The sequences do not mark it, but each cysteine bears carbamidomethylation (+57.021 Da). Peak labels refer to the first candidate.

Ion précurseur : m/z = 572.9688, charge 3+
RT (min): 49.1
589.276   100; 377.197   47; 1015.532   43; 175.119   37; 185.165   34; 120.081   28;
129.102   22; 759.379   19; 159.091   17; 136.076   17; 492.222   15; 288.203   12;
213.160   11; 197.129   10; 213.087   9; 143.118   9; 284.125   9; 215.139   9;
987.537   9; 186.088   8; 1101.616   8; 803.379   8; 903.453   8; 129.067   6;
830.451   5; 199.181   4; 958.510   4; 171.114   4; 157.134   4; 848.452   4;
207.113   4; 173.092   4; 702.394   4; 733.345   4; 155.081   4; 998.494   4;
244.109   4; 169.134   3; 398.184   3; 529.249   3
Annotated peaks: 175.119 y1, 377.197 y3, 492.222 y4, 589.276 y5, 759.379 y7, 213.160 b2, 702.394 b6, 830.451 b8, 958.510 b9, 1015.532 b10, 185.165 a2, 987.537 a10, 129.067 int. AG, 143.118 int. IG-CO, 171.114 int. IG, 186.088 int. GQ, 213.087 int. PD, 284.125 int. PDA, 120.081 imm F
Likeliest peptide: VIGRFEAGQGIPDAMR, 99%
PTMs: none
Molecular formula: C74H121N23O22S
Monoisotopic mass: 1715.8777 Da
Matched intensity: 72%
Cleavages seen: 9 of 15
Residues the ladder does not order: V1-I2, G3-E6, A7-G8, A14-M15

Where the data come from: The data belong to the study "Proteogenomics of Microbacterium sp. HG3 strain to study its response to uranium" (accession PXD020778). Sample origin: Microbacterium sp. Experimental condition: strain: HG3. Proteins were proteolysed with trypsin. Analysis was carried out on Q Exactive HF.